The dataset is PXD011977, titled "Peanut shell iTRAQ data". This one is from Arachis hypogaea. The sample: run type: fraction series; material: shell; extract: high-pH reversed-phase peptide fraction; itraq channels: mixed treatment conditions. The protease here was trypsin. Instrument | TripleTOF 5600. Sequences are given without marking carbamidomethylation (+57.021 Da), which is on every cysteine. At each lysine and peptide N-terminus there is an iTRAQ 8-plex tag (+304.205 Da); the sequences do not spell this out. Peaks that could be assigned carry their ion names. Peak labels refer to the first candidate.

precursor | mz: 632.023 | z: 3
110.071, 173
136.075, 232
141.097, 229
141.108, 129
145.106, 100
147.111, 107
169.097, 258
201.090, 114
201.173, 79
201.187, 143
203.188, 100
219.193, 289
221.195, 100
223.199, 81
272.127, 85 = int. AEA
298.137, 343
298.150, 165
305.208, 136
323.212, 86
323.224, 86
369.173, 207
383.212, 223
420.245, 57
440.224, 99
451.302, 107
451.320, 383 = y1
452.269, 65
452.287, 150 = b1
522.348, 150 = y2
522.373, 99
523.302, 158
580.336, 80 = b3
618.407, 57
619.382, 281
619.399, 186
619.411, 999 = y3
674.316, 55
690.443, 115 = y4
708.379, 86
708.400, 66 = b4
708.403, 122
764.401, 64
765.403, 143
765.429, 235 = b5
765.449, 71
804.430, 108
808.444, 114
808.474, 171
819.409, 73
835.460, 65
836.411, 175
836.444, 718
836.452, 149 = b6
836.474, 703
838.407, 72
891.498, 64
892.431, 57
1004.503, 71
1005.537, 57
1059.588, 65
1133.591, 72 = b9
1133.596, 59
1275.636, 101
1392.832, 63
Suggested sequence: FAGQGAPAEAAPAK [0.99]
Modifications: only the fixed ones
Cleavages seen: 10 of 13
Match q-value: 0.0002
Neutral mass: 1893.047 Da